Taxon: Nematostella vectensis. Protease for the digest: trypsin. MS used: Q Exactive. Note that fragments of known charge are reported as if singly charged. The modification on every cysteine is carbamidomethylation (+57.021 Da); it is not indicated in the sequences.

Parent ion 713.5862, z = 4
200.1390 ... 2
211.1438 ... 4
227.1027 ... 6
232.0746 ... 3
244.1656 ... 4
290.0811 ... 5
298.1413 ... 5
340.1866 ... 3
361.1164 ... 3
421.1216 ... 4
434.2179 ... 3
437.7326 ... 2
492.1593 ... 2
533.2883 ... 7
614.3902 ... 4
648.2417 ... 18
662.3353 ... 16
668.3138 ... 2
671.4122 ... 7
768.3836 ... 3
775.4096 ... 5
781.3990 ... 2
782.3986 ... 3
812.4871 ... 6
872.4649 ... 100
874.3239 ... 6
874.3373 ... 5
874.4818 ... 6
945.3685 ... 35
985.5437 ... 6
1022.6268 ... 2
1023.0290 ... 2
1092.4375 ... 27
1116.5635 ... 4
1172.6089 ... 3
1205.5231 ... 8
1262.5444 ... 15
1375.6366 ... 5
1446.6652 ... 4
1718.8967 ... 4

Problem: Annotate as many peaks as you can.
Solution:
434.2179 → y3
533.2883 → y4
662.3353 → y5
775.4096 → y6
872.4649 → y7
985.5437 → y8
648.2417 → b5
874.3373 → b7
945.3685 → b8
1092.4375 → b9
1205.5231 → b10
1262.5444 → b11
1375.6366 → b12
1446.6652 → b13
211.1438 → int IP
227.1027 → int PE
232.0746 → int AC
290.0811 → int CE
298.1413 → int PEA
340.1866 → int PLE
361.1164 → int ACE
421.1216 → int CEM
492.1593 → int ACEM

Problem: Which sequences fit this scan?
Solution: RCESDPEAFIGIACEMIPLEVVCR
Est. probability: 99%

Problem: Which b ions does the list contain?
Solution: b5, b7, b8, b9, b10, b11, b12 and b13.